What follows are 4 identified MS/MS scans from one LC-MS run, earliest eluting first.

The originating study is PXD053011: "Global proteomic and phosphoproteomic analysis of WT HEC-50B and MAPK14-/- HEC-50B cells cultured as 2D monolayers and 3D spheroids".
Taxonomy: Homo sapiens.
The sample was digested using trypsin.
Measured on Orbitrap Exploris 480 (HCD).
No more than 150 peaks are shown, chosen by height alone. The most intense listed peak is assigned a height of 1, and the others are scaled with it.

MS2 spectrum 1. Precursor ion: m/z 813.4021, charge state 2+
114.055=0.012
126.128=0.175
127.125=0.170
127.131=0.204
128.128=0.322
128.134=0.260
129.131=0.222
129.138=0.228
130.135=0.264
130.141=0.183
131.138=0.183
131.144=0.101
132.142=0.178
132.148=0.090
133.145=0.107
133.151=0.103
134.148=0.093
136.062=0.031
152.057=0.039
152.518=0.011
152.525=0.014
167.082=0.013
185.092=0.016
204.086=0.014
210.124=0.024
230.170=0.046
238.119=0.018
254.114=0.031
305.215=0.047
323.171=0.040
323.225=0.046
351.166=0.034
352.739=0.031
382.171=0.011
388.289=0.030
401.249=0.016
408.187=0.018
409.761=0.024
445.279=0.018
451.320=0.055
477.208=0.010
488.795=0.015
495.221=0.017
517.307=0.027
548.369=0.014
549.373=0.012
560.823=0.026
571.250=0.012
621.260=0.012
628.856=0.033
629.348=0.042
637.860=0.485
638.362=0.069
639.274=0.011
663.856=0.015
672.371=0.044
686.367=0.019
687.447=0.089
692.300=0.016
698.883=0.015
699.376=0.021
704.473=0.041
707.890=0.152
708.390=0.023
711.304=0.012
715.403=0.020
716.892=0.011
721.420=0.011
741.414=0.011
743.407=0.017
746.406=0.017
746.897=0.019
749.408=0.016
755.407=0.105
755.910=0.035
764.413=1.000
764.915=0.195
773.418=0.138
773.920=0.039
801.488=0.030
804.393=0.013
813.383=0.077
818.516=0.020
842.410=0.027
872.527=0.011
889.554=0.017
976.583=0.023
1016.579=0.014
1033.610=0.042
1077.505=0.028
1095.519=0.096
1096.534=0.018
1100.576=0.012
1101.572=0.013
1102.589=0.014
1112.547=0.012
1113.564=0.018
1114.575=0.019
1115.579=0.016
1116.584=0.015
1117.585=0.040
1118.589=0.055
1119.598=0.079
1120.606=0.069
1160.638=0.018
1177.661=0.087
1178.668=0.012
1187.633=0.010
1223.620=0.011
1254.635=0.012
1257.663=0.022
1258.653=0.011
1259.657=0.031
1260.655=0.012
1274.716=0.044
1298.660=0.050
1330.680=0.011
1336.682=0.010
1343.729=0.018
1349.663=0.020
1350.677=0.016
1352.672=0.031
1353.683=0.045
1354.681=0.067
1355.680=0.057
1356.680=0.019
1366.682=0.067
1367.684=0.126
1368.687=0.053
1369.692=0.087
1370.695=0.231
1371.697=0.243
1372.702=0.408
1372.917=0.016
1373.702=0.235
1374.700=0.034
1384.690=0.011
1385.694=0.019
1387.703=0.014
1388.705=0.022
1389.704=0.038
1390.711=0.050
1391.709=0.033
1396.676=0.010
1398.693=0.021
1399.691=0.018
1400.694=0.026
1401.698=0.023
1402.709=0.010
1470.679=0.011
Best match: [Acetyl]-AAS[Phospho]PGSGSANPRK[TMTpro]
Est. probability: 99%
Mods: acetylation on the N-terminus, phosphorylation on S3 and a TMTpro tag on K13 | Monoisotopic mass: 1624.7895 Da | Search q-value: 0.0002 | Species: Homo sapiens
Peak assignments:
| m/z | ion |
|---|---|
| 764.41 | prec-H3PO4 2+ |
| 637.86 | y10 2+ |
| 128.13 | reporter ion |
| 130.14 | reporter ion |
| 128.13 | reporter ion |
| 129.14 | reporter ion |
| 129.13 | reporter ion |
| 127.13 | reporter ion |
| 764.92 | prec-H3PO4 2+ 13C |
| 130.14 | reporter ion |
| 131.14 | reporter ion |
| 132.14 | reporter ion |
| 126.13 | reporter ion |
| 127.13 | reporter ion |
| 707.89 | y12-H3PO4 2+ |
| 133.15 | reporter ion |
| 133.15 | reporter ion |
| 131.14 | reporter ion |
| 134.15 | reporter ion |
| 132.15 | reporter ion |
| 687.45 | y3-NH3 |
| 1177.66 | y9 |
| 638.36 | y10 2+ 13C |
| 451.32 | y1 |
| 305.22 | tag ion |
| 672.37 | y11-H3PO4 2+ |
| 1274.72 | y10 |
| 1033.61 | y7 |
| 629.35 | y10-NH3 2+ |
| 704.47 | y3 |
| 351.17 | b4-H3PO4 |
| 628.86 | y10-H2O 2+ |
| 254.11 | b3-H3PO4 |
| 801.49 | y4-NH3 |
| 1077.51 | b12-H3PO4 |
| 517.31 | y7 2+ |
| 560.82 | y8 2+ |
| 708.39 | y12-H3PO4 2+ 13C |
| 976.58 | y6 |
| 818.52 | y4 |
| 1160.64 | y9-NH3 |
| 1343.73 | y11-H3PO4 |
| 408.19 | b5-H3PO4 |
| 889.55 | y5 |
| 495.22 | b6-H3PO4 |
| 185.09 | b2 |
| 488.80 | y6 2+ |
| 1016.58 | y7-NH3 |
| 804.39 | prec-H2O 2+ |
| 167.08 | b2-H2O |
| 1178.67 | y9 13C |
| 114.06 | b1 |
| 639.27 | b8-H3PO4 |
| 872.53 | y5-NH3 |

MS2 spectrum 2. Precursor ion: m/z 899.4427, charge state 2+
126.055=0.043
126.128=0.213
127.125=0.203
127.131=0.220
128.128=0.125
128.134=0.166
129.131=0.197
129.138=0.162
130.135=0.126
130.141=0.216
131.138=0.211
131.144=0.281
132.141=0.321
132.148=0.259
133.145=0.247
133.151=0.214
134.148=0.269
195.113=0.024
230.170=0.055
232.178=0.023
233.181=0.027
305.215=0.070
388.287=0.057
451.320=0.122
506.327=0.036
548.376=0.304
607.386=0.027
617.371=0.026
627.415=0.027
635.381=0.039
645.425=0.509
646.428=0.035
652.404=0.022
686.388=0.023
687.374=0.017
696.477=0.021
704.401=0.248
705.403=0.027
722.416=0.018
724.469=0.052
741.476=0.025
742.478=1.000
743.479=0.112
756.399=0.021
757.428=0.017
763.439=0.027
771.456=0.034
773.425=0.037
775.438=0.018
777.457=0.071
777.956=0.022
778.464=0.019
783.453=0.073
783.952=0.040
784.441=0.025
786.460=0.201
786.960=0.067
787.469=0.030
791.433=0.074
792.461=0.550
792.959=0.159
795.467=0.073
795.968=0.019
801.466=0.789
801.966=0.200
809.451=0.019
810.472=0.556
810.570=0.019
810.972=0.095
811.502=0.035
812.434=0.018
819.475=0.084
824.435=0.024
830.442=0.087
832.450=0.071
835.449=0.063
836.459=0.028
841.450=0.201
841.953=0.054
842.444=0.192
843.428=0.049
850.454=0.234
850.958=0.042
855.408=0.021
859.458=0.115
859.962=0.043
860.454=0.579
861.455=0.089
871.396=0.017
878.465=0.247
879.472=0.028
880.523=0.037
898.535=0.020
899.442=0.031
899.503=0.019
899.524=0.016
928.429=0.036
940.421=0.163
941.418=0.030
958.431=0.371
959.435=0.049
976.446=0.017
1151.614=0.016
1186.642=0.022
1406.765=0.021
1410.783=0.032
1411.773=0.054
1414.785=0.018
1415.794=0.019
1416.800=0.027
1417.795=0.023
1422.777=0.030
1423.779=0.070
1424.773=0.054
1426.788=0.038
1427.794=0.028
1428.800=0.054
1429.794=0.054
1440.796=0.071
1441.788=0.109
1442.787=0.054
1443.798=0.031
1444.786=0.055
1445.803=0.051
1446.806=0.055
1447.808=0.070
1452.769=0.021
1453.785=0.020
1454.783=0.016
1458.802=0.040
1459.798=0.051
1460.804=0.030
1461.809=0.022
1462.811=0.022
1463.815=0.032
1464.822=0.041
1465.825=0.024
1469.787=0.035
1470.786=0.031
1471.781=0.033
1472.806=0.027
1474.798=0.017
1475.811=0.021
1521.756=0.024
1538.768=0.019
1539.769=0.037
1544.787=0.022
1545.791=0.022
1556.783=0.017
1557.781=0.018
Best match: [TMTpro]-SRSSS[Phospho]S[Phospho]PPPK[TMTpro]
Est. probability: 90%
Alternative assignments: [TMTpro]-SRSS[Phospho]SS[Phospho]PPPK[TMTpro], probability 5%
The peaks do not settle the modification site.
Mods: a TMTpro tag on the N-terminus, phosphorylation on S5, phosphorylation on S6 and a TMTpro tag on K10 | Monoisotopic mass: 1796.8720 Da | Species: Homo sapiens
Peak assignments for the leading candidate:
| m/z | ion |
|---|---|
| 742.48 | y4 |
| 645.43 | y3 |
| 958.43 | b6-H3PO4 |
| 132.14 | reporter ion |
| 548.38 | y2 |
| 131.14 | reporter ion |
| 134.15 | reporter ion |
| 132.15 | reporter ion |
| 704.40 | b4-H2O |
| 133.15 | reporter ion |
| 850.45 | prec-H3PO4 2+ |
| 127.13 | reporter ion |
| 130.14 | reporter ion |
| 133.15 | reporter ion |
| 126.13 | reporter ion |
| 131.14 | reporter ion |
| 127.13 | reporter ion |
| 129.13 | reporter ion |
| 128.13 | reporter ion |
| 129.14 | reporter ion |
| 130.14 | reporter ion |
| 128.13 | reporter ion |
| 451.32 | y1 |
| 743.48 | y4 13C |
| 791.43 | b5-H3PO4 |
| 305.22 | tag ion |
| 724.47 | y4-H2O |
| 959.44 | b6-H3PO4 13C |
| 850.96 | prec-H3PO4 2+ 13C |
| 635.38 | b3 |
| 811.50 | y5-H3PO4 |
| 646.43 | y3 13C |
| 899.44 | prec 2+ |
| 705.40 | b4-H2O 13C |
| 607.39 | a3 |
| 627.42 | y3-H2O |
| 617.37 | b3-H2O |
| 722.42 | b4 |
| 871.40 | b5-H2O |

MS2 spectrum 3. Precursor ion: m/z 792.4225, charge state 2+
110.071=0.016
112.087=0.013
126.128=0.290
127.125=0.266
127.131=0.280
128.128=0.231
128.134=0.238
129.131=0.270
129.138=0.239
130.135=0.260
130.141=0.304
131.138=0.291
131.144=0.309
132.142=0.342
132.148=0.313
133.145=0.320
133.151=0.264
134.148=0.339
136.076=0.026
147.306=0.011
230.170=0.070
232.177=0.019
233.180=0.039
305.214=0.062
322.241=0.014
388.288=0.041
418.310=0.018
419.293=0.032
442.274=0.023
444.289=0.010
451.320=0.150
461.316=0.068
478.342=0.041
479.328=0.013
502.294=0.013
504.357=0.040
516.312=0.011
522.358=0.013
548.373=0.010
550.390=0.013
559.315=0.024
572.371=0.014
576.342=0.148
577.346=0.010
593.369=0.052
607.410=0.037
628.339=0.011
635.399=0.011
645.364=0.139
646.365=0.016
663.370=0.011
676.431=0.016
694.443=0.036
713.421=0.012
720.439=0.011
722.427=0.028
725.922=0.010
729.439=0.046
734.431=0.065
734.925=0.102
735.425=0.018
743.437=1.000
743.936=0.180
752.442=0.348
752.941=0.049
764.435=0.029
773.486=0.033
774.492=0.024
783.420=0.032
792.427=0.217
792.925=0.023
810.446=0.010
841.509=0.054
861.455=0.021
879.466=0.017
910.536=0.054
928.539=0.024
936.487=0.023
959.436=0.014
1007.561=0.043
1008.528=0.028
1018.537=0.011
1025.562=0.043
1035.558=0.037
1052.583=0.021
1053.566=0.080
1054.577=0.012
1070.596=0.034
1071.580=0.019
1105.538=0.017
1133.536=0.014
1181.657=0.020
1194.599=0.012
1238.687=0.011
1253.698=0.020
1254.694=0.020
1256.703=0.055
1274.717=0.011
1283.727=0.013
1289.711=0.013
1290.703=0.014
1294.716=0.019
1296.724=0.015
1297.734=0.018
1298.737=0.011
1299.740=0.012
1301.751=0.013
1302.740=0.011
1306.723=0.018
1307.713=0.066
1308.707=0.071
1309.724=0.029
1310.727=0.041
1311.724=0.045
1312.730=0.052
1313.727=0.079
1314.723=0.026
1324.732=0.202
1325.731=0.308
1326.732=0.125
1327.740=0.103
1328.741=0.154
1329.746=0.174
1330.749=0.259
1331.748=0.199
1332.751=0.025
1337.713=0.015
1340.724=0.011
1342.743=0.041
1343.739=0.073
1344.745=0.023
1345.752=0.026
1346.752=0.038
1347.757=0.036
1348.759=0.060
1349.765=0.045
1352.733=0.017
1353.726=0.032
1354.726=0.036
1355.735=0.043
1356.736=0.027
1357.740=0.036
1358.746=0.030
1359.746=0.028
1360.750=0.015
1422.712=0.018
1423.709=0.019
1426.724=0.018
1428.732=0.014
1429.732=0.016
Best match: [TMTpro]-RDS[Phospho]FSGVK[TMTpro]
Est. probability: 98%
Mods: a TMTpro tag on the N-terminus, phosphorylation on S3 and a TMTpro tag on K8 | Monoisotopic mass: 1582.8366 Da | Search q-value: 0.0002 | Species: Homo sapiens
Peak assignments:
| m/z | ion |
|---|---|
| 743.44 | prec-H3PO4 2+ |
| 132.14 | reporter ion |
| 134.15 | reporter ion |
| 133.15 | reporter ion |
| 132.15 | reporter ion |
| 131.14 | reporter ion |
| 130.14 | reporter ion |
| 131.14 | reporter ion |
| 126.13 | reporter ion |
| 127.13 | reporter ion |
| 129.13 | reporter ion |
| 127.13 | reporter ion |
| 133.15 | reporter ion |
| 130.14 | reporter ion |
| 129.14 | reporter ion |
| 128.13 | reporter ion |
| 128.13 | reporter ion |
| 792.43 | prec 2+ |
| 743.94 | prec-H3PO4 2+ 13C |
| 451.32 | y1 |
| 576.34 | b2 |
| 645.36 | b3-H3PO4 |
| 461.32 | b1 |
| 305.21 | tag ion |
| 841.51 | y5 |
| 910.54 | y6-H3PO4 |
| 1025.56 | y7-H3PO4 |
| 607.41 | y3 |
| 1035.56 | b7-H3PO4 |
| 694.44 | y4 |
| 783.42 | prec-H2O 2+ |
| 559.32 | b2-NH3 |
| 792.93 | prec 2+ 13C |
| 936.49 | b6-H3PO4 |
| 879.47 | b5-H3PO4 |
| 1105.54 | a7 |
| 676.43 | y4-H2O |
| 646.37 | b3-H3PO4 13C |
| 959.44 | b5-H2O |
| 1133.54 | b7 |
| 550.39 | y2 |
| 112.09 | imm(R-NH3) |
| 577.35 | b2 13C |

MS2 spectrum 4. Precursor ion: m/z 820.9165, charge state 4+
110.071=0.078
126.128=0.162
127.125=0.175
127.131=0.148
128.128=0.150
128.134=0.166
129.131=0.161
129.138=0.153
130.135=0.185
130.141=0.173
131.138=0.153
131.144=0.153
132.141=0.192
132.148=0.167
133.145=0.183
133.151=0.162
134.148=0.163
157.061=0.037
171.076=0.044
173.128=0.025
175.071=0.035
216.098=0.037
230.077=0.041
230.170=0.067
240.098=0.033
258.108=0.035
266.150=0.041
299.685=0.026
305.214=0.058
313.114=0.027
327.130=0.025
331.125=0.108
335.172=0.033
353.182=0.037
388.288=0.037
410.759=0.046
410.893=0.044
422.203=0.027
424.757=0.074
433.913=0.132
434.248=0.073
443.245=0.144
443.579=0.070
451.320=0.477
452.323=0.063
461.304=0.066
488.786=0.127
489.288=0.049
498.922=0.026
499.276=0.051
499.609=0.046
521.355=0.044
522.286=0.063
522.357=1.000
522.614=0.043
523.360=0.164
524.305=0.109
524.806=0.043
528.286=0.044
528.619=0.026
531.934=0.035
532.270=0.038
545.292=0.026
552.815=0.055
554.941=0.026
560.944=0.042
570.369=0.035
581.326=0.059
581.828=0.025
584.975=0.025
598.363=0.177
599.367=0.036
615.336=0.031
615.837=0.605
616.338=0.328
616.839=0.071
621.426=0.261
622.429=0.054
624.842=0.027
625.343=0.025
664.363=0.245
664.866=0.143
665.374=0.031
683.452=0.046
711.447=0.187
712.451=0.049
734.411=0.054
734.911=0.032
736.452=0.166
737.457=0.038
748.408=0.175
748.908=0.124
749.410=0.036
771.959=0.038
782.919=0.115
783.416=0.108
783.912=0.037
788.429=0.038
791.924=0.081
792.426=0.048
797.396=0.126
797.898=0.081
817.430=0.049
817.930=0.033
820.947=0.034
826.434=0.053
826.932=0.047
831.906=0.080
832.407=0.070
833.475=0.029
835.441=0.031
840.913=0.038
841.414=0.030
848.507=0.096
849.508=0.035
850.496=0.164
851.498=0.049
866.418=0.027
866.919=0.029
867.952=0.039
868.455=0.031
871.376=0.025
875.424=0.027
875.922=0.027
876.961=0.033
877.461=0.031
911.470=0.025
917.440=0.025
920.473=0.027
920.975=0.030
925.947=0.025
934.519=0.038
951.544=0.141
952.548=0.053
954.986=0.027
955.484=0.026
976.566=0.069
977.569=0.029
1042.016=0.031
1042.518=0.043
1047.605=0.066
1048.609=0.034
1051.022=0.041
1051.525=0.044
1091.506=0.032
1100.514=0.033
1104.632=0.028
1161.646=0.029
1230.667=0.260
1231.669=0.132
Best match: [TMTpro]-GVHIHQAGGS[Phospho]PPASSTSSSSLTNDVAK[TMTpro]
Est. probability: 99%
Mods: a TMTpro tag on the N-terminus, phosphorylation on S10 and a TMTpro tag on K27 | Monoisotopic mass: 3279.6382 Da | Species: Homo sapiens
Peak assignments:
| m/z | ion |
|---|---|
| 522.36 | y2 |
| 615.84 | b10-H3PO4 2+ |
| 451.32 | y1 |
| 616.34 | b10-H3PO4 2+ 13C |
| 621.43 | y3 |
| 1230.67 | b10-H3PO4 |
| 664.36 | b11-H3PO4 2+ |
| 132.14 | reporter ion |
| 711.45 | b4 |
| 130.14 | reporter ion |
| 133.15 | reporter ion |
| 598.36 | b3 |
| 127.13 | reporter ion |
| 748.41 | b13-H3PO4 2+ |
| 130.14 | reporter ion |
| 132.15 | reporter ion |
| 128.13 | reporter ion |
| 736.45 | y4 |
| 523.36 | y2 13C |
| 850.50 | y5 |
| 134.15 | reporter ion |
| 133.15 | reporter ion |
| 126.13 | reporter ion |
| 129.13 | reporter ion |
| 129.14 | reporter ion |
| 131.14 | reporter ion |
| 131.14 | reporter ion |
| 128.13 | reporter ion |
| 127.13 | reporter ion |
| 664.87 | b11-H3PO4 2+ 13C |
| 951.54 | y6 |
| 1231.67 | b10-H3PO4 13C |
| 488.79 | b6 2+ |
| 797.40 | b13 2+ |
| 748.91 | b13-H3PO4 2+ 13C |
| 524.31 | b7 2+ |
| 331.13 | internal-TND |
| 848.51 | b5 |
| 797.90 | b13 2+ 13C |
| 791.92 | b14-H3PO4 2+ |
| 831.91 | b14-H2O 2+ |
| 110.07 | imm(H) |
| 424.76 | b5 2+ |
| 616.84 | b10-H3PO4 2+ 13C2 |
| 832.41 | b14-H2O 2+ 13C |
| 976.57 | b6 |
| 461.30 | b2 |
| 1047.61 | b7 |
| 452.32 | y1 13C |
| 581.33 | b9 2+ |
| 305.21 | tag ion |
| 552.82 | b8 2+ |
| 622.43 | y3 13C |
| 952.55 | y6 13C |
| 489.29 | b6 2+ 13C |
| 851.50 | y5 13C |
| 712.45 | b4 13C |
| 792.43 | b14-H3PO4 2+ 13C |
| 683.45 | a4 |
| 524.81 | b7 2+ 13C |
| 560.94 | b14 3+ |
| 230.08 | internal-ND |
| 266.15 | internal-PPA |
| 934.52 | y6-NH3 |
| 737.46 | y4 13C |
| 532.27 | b13 3+ 13C |
| 840.91 | b14 2+ |
| 157.06 | internal-SS-H2O |
| 353.18 | internal-PPAS |
| 216.10 | internal-TN |
| 749.41 | b13-H3PO4 2+ 13C2 |
| 599.37 | b3 13C |
| 849.51 | b5 13C |
| 570.37 | a3 |
| 175.07 | internal-SS |
| 531.93 | b13 3+ |
| 1048.61 | b7 13C |
| 665.37 | b11-H3PO4 2+ 13C2 |
| 835.44 | b15-H3PO4 2+ |
| 841.41 | b14 2+ 13C |
| 977.57 | b6 13C |
| 1161.65 | b9 |
| 833.48 | y5-NH3 |
| 1104.63 | b8 |
| 875.42 | b15-H2O 2+ |
| 875.92 | b15-H2O 2+ 13C |
| 313.11 | internal-TND-H2O |
| 299.69 | b3 2+ |
| 925.95 | b16-H2O 2+ |
| 581.83 | b9 2+ 13C |